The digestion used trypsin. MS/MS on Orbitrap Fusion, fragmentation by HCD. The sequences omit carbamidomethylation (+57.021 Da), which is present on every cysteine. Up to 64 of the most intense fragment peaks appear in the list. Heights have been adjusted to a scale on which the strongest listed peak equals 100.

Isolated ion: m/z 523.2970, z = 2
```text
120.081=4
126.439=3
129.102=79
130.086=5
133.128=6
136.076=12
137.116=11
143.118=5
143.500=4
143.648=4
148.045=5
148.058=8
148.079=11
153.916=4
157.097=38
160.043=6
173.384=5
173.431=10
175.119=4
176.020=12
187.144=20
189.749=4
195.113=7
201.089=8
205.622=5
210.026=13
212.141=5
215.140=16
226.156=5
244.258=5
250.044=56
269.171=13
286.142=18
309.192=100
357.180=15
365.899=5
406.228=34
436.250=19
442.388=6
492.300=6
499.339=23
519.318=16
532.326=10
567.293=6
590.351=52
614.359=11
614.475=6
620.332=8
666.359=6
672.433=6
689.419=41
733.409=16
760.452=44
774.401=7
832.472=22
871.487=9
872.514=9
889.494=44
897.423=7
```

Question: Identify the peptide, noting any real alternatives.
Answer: GVEAVAIHGGK(+8) (secure)

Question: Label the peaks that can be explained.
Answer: a2 129.102, y1-18 137.116, b2 157.097, internal-EA 201.089, y3 269.171, b3 286.142, b4 357.180, y4 406.228, y9-18(2+) 436.250, y5 519.318, y6 590.351, y7 689.419, y8 760.452, y9-18 871.487, y9 889.494